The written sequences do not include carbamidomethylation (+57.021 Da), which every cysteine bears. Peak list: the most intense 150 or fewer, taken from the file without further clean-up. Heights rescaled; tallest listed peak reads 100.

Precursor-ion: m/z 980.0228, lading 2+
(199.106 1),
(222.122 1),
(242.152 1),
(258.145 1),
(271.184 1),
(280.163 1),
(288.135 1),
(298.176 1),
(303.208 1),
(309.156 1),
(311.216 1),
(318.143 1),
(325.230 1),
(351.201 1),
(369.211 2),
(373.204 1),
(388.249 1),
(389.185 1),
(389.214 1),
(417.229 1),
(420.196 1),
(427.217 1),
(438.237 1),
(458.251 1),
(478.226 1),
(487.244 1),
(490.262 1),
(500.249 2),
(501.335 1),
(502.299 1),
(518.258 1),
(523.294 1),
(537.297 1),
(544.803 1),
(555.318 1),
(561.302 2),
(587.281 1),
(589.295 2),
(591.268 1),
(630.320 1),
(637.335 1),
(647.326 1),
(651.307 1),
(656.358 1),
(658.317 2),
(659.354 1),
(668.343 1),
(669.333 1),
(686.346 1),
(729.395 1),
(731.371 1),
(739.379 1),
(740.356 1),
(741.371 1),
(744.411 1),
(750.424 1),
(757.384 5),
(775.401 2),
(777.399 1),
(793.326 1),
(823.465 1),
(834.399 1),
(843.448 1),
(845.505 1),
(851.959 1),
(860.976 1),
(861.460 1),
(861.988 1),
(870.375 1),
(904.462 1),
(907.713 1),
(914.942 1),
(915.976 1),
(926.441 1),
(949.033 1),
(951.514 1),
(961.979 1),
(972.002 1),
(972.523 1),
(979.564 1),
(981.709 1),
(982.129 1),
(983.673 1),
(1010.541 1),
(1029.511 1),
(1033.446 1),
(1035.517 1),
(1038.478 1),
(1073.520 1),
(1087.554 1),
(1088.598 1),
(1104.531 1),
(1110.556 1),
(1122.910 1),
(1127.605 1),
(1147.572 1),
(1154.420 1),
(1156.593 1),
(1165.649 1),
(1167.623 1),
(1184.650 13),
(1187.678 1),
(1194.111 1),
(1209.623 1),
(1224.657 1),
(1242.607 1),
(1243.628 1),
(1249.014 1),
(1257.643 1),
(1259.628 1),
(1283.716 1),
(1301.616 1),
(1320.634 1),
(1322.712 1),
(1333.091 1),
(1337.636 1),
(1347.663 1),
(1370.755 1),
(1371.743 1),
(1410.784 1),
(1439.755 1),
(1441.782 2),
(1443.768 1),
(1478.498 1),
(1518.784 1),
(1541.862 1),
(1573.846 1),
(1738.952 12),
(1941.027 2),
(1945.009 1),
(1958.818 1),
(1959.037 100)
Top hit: GYPTVASVPHSIINGYKR
Chance of being right: 0.90
Alternatives: none
Calculated monoisotopic mass: 1958.0374 Da; Precursor error: -3.2 ppm; Backbone bonds with an ion: 10 of 17; Organism: Mus musculus; Peptide ends: one end was not made by the enzyme; Order taken from the database: T4-V5, P9-I12, G15-R18
Peak assignments:
- 258.145: VAS internal
- 280.163: PTV-18 internal
- 298.176: PTV internal
- 318.143: b(3)
- 369.211: PTVA internal
- 490.262: a(5)
- 500.249: b(5)-18
- 518.258: b(5)
- 523.294: y(4)
- 561.302: a(6)
- 589.295: b(6)
- 637.335: y(5)
- 658.317: b(7)-18
- 750.424: y(6)
- 757.384: b(8)-18
- 775.401: b(8)
- 860.976: y(16)-18^2
- 861.460: y(16)-17^2
- 951.514: y(17)^2
- 1167.623: y(10)-17
- 1184.650: y(10)
- 1209.623: b(12)
- 1283.716: y(11)
- 1322.712: b(13)
- 1370.755: y(12)
- 1441.782: y(13)
- 1738.952: y(16)
- 1959.037: prec

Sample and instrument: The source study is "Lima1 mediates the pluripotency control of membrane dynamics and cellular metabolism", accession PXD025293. Derived from Mus musculus. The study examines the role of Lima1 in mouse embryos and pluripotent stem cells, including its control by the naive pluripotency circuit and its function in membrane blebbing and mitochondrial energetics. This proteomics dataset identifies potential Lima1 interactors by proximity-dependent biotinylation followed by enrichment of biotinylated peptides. Sample details: treatment: proximity-dependent biotinylation of Lima1 interactors; extract: anti-biotin antibody enrichment of biotinylated peptides. The protease here was trypsin. Acquisition instrument: timsTOF Pro. Where isotope peaks gave a fragment's charge, it was converted to its singly charged m/z.